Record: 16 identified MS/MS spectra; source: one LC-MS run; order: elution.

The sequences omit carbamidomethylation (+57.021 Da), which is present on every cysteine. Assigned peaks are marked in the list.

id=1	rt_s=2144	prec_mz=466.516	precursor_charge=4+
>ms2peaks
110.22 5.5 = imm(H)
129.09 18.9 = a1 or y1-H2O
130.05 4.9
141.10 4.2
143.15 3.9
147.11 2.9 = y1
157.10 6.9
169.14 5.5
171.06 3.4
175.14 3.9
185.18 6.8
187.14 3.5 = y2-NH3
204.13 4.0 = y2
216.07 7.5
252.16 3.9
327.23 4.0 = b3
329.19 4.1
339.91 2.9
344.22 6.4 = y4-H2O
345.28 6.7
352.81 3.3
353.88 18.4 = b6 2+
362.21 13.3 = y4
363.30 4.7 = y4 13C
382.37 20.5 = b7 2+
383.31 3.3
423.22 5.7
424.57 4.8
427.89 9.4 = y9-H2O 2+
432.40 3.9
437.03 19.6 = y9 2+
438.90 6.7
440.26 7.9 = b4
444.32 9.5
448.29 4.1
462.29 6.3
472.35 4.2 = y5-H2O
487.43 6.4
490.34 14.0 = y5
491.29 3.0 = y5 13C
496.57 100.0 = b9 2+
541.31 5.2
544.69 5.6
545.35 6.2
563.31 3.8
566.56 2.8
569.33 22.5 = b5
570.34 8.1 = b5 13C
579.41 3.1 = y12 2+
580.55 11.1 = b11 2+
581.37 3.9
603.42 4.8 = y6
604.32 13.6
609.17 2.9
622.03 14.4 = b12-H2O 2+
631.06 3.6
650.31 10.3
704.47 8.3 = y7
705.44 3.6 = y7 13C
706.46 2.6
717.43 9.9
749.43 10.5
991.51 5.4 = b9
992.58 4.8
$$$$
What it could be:
  RAVLEHGLDPATIKGTGK [almost certain, 99%]
Monoisotopic mass: 1862.0374 Da

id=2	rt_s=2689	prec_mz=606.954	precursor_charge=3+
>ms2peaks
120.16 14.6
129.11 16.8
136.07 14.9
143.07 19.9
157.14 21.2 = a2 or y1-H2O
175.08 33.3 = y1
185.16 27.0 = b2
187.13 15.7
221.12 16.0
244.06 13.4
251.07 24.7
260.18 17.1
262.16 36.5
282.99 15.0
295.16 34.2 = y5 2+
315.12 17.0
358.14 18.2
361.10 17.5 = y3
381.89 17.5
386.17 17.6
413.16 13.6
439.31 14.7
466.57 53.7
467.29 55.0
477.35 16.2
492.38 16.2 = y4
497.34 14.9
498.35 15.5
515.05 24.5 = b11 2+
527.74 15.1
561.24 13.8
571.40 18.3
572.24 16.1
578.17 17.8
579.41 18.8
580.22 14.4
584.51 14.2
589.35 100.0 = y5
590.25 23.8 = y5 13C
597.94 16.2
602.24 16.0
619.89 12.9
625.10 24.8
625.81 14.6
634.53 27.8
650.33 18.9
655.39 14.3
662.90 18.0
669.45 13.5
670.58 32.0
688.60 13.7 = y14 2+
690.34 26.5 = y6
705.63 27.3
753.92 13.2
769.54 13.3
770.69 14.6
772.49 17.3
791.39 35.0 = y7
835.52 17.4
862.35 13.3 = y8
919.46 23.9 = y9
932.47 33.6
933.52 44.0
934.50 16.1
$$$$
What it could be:
  LAMQAAQDAGATTPMGER [almost certain, 99%]
Monoisotopic mass: 1817.8400 Da

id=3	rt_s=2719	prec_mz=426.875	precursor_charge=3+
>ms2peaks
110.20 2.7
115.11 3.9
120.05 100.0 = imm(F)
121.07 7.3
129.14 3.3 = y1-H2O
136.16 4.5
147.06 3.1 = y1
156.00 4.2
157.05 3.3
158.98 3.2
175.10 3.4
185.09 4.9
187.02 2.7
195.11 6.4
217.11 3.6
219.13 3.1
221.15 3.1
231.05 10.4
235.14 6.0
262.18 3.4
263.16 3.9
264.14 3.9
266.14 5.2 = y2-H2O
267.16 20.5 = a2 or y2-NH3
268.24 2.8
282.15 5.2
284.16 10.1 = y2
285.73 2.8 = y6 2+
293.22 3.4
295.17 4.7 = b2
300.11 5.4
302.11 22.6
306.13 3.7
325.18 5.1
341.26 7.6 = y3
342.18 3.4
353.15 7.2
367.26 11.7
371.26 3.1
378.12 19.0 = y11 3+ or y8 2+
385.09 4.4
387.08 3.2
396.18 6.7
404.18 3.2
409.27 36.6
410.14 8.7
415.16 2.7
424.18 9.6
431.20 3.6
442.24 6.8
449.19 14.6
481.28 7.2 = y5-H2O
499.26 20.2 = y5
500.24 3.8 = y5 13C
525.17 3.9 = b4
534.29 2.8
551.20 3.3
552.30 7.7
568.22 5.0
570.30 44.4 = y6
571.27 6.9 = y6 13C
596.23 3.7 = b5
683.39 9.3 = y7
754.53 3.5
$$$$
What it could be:
  FFDDAIAASGHK [almost certain, 99%]
Monoisotopic mass: 1277.6041 Da

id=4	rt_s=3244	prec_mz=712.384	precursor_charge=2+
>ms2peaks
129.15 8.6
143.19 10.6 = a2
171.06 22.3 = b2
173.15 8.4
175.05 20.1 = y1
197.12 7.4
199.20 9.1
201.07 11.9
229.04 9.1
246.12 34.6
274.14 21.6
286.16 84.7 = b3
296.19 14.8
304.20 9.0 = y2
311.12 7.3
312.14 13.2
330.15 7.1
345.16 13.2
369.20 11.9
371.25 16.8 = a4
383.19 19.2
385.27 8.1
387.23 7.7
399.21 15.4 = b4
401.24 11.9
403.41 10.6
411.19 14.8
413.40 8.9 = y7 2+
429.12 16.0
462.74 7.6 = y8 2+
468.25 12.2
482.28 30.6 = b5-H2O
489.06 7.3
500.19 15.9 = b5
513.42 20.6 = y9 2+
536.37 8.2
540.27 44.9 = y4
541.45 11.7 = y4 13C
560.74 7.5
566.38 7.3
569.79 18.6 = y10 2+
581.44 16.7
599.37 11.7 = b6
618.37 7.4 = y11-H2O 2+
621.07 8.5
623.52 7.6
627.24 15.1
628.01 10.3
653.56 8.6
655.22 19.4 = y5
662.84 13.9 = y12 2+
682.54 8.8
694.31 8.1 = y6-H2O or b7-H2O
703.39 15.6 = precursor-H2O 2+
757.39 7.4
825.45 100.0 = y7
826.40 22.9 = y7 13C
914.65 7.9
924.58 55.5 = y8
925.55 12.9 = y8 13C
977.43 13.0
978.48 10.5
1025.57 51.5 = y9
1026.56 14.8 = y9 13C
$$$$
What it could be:
  VADLTVLGDHVER [almost certain, 99%]
Monoisotopic mass: 1422.7467 Da

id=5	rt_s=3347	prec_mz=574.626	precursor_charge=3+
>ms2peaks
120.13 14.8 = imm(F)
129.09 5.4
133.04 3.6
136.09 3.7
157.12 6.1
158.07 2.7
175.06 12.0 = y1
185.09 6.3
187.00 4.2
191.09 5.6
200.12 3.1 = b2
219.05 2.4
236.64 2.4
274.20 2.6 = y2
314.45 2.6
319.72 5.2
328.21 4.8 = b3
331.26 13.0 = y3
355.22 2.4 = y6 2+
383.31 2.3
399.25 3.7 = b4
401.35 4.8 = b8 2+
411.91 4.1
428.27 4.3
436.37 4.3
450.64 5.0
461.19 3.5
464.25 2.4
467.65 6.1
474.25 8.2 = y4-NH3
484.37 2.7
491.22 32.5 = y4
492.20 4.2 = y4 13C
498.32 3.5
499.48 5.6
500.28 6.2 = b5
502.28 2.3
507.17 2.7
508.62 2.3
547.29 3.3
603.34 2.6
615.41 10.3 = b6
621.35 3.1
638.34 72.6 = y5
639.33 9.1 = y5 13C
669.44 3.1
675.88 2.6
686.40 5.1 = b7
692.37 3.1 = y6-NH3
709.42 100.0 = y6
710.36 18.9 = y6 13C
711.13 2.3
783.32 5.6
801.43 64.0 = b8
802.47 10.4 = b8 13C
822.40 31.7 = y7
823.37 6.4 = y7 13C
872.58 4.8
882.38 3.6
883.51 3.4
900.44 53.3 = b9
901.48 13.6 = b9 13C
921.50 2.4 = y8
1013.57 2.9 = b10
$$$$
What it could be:
  KAQATDADVIAFCGVR [almost certain, 99%]
Monoisotopic mass: 1720.8567 Da

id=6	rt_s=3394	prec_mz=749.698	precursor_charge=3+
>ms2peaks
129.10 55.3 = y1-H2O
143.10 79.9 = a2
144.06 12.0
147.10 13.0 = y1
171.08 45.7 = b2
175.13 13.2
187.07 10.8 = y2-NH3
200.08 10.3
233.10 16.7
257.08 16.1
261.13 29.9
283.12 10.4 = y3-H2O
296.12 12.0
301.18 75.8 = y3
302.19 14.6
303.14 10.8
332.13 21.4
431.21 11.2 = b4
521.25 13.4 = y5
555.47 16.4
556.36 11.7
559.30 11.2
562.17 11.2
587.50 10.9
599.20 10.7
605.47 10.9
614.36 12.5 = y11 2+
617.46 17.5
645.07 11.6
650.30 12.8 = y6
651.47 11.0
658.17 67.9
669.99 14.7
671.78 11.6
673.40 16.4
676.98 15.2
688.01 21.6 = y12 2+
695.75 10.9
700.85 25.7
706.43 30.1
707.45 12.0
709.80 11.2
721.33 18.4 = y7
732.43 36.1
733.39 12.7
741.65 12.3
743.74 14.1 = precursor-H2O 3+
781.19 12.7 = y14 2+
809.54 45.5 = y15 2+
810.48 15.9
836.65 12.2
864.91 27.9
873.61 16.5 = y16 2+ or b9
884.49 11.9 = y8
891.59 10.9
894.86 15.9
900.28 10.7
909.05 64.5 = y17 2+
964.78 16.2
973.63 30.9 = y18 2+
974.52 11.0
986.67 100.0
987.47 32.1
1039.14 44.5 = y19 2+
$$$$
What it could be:
  AVMEAQGSVFTNKYAEGYPGK [almost certain, 99%]
Monoisotopic mass: 2246.0678 Da

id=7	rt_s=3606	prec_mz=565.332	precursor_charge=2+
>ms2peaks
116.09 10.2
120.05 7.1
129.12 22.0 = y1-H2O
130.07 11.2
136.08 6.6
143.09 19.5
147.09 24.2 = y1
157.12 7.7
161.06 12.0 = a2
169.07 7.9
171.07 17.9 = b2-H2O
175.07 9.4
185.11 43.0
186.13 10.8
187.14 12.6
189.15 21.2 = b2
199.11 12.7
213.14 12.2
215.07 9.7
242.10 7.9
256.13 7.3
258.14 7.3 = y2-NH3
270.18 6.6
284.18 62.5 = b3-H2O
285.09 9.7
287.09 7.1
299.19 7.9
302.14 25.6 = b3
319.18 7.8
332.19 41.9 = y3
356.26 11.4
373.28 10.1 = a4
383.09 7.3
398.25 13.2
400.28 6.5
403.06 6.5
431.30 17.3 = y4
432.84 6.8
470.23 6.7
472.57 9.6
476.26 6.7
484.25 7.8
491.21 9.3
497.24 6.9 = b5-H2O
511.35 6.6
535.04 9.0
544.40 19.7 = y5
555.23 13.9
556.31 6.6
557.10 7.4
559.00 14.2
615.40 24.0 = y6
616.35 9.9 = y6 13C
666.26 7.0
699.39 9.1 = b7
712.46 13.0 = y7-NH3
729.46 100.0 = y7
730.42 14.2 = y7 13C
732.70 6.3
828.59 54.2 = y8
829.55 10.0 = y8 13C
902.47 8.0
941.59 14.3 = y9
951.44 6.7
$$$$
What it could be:
  STLVNALVGQK [almost certain, 99%]
Monoisotopic mass: 1128.6503 Da

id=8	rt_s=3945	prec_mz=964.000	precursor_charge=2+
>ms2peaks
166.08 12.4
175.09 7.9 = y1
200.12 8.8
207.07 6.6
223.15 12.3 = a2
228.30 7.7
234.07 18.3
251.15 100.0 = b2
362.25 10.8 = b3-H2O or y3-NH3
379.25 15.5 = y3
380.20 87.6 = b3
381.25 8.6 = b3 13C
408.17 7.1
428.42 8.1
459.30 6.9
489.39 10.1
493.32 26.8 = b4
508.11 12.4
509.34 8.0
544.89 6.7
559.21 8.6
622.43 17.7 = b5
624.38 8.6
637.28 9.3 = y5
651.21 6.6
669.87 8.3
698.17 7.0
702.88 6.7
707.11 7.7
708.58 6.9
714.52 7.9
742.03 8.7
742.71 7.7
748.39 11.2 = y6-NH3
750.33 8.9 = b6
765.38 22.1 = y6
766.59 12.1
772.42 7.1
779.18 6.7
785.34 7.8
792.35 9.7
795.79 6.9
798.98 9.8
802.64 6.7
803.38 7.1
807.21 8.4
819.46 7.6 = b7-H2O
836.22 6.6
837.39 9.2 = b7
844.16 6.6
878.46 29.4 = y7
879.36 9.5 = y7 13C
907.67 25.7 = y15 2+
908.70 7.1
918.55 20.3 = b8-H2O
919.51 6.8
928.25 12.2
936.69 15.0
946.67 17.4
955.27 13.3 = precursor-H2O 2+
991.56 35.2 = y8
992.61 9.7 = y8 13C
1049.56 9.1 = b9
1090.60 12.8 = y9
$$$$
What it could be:
  LHEIEQSVLIQEEGFR [almost certain, 99%]
Monoisotopic mass: 1925.9847 Da

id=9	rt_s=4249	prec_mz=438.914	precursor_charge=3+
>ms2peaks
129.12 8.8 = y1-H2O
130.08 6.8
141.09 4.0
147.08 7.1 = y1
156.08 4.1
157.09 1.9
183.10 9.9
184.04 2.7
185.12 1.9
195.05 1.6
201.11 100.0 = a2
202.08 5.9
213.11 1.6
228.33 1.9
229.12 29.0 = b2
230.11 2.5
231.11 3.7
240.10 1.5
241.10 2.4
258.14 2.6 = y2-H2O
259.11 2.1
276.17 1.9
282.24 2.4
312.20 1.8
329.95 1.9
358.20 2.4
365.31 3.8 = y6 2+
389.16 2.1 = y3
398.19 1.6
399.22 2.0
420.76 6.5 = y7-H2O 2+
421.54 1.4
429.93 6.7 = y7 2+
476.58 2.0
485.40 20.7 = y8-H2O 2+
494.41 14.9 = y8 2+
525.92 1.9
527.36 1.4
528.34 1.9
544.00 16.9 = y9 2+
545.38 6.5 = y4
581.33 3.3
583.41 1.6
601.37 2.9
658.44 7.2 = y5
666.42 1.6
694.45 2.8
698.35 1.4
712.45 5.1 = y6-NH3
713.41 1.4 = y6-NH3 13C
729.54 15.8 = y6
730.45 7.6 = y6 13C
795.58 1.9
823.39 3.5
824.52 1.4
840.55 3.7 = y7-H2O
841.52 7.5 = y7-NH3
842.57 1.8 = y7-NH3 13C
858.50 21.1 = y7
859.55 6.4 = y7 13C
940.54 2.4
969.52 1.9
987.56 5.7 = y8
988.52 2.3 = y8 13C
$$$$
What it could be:
  DLVEEAIRLEK [almost certain, 99%]
Monoisotopic mass: 1313.7191 Da

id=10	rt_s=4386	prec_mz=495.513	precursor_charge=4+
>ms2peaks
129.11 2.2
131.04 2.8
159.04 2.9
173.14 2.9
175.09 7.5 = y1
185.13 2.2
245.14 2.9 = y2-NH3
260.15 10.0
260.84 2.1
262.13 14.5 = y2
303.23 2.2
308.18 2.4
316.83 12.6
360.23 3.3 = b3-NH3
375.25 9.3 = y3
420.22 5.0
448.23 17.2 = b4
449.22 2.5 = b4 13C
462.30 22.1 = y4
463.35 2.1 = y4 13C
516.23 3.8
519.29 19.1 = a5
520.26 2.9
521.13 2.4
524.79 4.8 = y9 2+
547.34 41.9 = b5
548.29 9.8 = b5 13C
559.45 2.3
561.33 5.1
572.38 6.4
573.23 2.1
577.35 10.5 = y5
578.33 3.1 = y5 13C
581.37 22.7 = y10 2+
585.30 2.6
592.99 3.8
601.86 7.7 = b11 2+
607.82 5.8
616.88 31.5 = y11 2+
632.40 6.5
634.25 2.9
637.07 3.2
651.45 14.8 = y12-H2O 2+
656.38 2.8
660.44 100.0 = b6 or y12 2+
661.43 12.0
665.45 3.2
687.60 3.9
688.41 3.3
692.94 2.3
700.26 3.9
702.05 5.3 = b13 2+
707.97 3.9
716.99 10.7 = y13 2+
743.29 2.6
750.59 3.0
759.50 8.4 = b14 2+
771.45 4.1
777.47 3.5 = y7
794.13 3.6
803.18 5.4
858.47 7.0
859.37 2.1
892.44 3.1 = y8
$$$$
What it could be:
  YRGAVLSALRDAEDSLSR [almost certain, 99%]
Monoisotopic mass: 1978.0232 Da

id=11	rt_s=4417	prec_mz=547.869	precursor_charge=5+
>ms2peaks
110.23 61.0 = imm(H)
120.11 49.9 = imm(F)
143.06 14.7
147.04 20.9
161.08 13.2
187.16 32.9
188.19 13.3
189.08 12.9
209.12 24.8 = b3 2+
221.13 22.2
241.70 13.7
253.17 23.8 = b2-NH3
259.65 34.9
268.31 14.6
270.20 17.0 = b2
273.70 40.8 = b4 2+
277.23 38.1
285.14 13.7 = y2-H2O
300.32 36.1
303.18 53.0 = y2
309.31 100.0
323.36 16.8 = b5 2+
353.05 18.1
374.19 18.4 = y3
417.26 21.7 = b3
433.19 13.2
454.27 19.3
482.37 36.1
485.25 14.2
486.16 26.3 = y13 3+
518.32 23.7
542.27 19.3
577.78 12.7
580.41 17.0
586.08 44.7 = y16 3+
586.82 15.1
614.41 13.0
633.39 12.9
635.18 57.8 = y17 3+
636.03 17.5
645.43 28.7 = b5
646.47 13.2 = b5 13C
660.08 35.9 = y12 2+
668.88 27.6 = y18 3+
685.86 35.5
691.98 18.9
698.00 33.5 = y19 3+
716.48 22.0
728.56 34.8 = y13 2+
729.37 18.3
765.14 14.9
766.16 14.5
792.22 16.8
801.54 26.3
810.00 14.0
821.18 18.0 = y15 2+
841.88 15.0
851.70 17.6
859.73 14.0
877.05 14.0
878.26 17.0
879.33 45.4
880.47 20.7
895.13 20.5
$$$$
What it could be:
  LRM[Oxidation]EVSTFDNAHSFRPMAGVVAHF [almost certain, 99%]
Monoisotopic mass: 2734.3108 Da

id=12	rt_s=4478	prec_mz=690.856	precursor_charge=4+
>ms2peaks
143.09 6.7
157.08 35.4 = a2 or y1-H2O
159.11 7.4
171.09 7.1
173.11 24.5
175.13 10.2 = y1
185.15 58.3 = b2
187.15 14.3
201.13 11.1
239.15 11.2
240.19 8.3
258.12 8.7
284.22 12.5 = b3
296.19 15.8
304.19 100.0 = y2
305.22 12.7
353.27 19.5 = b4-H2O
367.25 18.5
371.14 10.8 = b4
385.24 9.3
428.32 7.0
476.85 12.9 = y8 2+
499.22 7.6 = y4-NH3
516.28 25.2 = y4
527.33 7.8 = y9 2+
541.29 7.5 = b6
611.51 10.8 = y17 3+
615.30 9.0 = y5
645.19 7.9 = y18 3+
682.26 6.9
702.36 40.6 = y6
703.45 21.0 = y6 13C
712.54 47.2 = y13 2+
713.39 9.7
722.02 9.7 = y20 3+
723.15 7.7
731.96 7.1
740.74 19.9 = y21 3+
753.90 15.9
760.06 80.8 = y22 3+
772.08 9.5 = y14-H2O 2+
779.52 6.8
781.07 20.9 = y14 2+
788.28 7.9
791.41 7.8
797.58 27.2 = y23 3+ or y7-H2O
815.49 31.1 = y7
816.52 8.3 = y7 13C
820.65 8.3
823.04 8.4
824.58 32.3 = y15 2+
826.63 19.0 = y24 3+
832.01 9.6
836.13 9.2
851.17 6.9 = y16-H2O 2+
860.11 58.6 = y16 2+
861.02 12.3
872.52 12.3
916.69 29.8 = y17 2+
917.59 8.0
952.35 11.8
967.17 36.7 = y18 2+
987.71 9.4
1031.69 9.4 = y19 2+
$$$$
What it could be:
  LAVSLGGTETLASHPAAMTHLSVPDER [almost certain, 99%]
Monoisotopic mass: 2759.3912 Da

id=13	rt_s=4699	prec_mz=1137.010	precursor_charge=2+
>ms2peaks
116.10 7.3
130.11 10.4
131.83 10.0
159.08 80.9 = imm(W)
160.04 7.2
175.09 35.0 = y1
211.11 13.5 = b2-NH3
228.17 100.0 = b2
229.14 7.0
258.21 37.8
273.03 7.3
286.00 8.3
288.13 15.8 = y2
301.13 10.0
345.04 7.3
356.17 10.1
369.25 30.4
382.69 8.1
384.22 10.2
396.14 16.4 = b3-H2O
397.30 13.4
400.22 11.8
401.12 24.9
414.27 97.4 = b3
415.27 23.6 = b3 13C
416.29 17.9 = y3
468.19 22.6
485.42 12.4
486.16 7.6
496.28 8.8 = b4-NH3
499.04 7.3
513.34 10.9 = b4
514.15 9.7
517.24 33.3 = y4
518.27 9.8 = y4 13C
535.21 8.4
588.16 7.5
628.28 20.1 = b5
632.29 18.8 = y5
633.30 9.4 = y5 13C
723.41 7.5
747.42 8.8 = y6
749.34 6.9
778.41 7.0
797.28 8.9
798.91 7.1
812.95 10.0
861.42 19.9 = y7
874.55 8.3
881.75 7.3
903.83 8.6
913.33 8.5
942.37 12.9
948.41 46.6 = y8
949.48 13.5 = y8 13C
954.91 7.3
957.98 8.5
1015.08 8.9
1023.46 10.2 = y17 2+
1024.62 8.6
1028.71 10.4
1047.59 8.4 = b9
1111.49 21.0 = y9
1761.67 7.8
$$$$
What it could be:
  LNWVDGTNFDYSNDDTQLR [almost certain, 99%]
Monoisotopic mass: 2272.0033 Da

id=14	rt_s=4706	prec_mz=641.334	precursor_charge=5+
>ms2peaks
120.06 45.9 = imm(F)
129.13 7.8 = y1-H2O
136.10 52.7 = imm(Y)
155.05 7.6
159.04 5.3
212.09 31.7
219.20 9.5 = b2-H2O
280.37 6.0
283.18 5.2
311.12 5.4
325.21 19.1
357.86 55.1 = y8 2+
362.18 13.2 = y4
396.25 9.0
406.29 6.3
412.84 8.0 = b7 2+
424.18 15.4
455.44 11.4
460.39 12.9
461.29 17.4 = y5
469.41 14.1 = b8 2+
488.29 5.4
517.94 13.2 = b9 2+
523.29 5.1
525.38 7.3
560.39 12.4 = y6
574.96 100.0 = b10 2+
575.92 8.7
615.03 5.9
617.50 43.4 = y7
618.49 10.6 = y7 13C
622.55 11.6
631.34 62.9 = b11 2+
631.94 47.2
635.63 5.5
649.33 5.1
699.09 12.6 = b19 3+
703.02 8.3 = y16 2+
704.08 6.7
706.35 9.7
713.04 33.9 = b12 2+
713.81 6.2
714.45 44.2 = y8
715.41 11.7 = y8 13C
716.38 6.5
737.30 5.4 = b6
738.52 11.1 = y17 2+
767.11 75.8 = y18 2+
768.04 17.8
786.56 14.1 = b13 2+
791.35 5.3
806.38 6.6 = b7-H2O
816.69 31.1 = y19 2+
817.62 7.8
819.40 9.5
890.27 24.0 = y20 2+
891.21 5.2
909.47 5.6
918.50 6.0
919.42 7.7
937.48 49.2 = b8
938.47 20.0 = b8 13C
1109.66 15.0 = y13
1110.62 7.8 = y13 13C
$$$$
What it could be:
  VHNRDDSIPNLYFVGAGTHPGAGIPGVVGSAK [almost certain, 99%]
Monoisotopic mass: 3201.6319 Da

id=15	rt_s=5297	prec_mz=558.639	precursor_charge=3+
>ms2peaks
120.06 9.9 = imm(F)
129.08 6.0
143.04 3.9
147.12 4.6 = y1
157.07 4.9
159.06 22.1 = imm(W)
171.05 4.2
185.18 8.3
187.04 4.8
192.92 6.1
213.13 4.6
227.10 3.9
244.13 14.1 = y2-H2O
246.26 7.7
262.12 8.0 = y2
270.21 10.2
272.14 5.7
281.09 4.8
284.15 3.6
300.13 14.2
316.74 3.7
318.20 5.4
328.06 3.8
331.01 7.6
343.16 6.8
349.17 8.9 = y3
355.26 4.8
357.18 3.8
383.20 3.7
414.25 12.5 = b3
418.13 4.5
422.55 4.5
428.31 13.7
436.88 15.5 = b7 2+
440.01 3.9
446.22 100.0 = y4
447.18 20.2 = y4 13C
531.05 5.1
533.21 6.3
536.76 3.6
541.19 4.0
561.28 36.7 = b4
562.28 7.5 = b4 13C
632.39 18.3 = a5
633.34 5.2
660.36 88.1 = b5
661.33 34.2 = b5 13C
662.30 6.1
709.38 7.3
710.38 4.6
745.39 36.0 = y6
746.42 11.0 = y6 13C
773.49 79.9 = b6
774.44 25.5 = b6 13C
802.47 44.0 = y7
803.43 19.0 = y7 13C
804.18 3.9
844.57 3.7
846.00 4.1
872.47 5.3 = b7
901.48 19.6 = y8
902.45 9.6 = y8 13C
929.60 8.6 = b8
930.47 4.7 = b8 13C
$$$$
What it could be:
  RQEFVIVGWLPSDK [almost certain, 99%]
Monoisotopic mass: 1672.8937 Da

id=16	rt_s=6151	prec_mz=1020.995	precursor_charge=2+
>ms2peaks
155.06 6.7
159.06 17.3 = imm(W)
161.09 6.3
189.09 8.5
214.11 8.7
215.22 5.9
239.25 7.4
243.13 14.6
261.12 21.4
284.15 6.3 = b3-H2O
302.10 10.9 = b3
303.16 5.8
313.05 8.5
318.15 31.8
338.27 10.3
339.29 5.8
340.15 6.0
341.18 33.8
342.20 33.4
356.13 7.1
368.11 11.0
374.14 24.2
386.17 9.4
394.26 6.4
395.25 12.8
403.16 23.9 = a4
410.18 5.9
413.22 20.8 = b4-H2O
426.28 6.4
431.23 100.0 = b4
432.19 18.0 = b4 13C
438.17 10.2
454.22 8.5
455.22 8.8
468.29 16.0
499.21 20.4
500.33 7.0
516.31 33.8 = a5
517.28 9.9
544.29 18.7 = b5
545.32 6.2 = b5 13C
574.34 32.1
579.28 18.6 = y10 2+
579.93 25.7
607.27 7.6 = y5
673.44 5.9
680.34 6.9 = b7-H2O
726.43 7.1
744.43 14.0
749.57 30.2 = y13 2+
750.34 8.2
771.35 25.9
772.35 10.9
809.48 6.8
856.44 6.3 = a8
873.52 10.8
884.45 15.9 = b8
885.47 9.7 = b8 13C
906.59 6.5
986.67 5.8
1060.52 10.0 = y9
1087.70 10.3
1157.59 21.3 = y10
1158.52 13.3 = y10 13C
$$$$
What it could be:
  LGMEIPGWPPENIEEMAK [highly likely, 90%]
Monoisotopic mass: 2039.9696 Da

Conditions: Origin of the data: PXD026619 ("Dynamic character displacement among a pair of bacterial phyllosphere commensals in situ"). Organisms in this study: Rhizobium sp. Leaf68 and Sphingomonas sp. Leaf257. The digest was prepared with trypsin. Mass spectrometer Orbitrap Fusion, fragmentation HCD. Fragment tolerance: 0.5 m/z.